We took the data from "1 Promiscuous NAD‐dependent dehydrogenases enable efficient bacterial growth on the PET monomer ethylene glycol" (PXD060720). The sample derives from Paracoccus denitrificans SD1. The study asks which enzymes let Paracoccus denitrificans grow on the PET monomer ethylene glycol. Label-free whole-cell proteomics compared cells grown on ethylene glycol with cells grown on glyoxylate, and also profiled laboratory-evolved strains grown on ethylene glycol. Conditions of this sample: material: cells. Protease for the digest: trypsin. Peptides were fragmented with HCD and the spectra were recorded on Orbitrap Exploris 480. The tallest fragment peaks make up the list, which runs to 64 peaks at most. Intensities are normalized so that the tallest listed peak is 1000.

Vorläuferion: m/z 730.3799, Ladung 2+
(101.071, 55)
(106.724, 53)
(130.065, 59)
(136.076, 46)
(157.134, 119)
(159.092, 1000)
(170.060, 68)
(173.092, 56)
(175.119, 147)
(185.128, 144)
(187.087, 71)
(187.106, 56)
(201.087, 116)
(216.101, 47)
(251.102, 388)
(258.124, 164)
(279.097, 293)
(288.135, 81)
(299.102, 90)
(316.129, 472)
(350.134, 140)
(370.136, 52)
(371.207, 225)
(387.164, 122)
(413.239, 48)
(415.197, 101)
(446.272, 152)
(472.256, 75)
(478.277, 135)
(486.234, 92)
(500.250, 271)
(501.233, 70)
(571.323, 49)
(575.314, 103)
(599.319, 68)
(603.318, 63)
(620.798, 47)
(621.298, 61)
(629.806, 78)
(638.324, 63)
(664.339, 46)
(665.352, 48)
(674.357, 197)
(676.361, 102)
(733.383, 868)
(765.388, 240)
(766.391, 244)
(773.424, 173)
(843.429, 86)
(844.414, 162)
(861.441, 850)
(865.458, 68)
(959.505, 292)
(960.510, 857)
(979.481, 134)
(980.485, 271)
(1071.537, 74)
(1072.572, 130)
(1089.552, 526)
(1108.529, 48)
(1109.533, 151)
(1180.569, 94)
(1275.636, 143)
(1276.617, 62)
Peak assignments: 175.119 = y1 +R; 446.272 = y4 +GTL; 575.314 = y5 +E; 676.361 = y6 +T; 733.383 = y7 +G; 861.441 = y8 +Q; 960.510 = y9 +V; 1089.552 = y10 +E; 1275.636 = y11 +W; 638.324 = y11++; 185.128 = b2 +LA; 371.207 = b3 +W; 500.250 = b4 +E; 599.319 = b5 +V; 843.429 = y8-H2O; 844.414 = y8-NH3; 1071.537 = y10-H2O; 629.806 = y11-NH3++; 766.391 = b7-H2O; 157.134 = a2; 472.256 = a4; 571.323 = a5; 258.124 = AW internal; 288.135 = WE-CO internal; 316.129 = WE internal; 387.164 = AWE internal; 415.197 = WEV internal; 486.234 = AWEV internal; 101.071 = imm Q; 159.092 = imm W
Likeliest peptide: LAWEVQGTEGTLR
ID confidence: 0.99
Not ruled out: none
PTMs: none
Molecular formula: C64H102N18O21
Error: -1.0 ppm
Intensity explained: 66%
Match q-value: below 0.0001
Measured neutral mass: 1458.745 Da
Residues whose order the peaks leave open: L1-A2, G10-L12
Apparently also in the isolation window: DGSQLWVANVGGTR, charge 2, m/z 730.37; its peaks: 501.233 = b5; 603.318 = y6; 674.357 = y7; 773.424 = y8; 959.505 = y9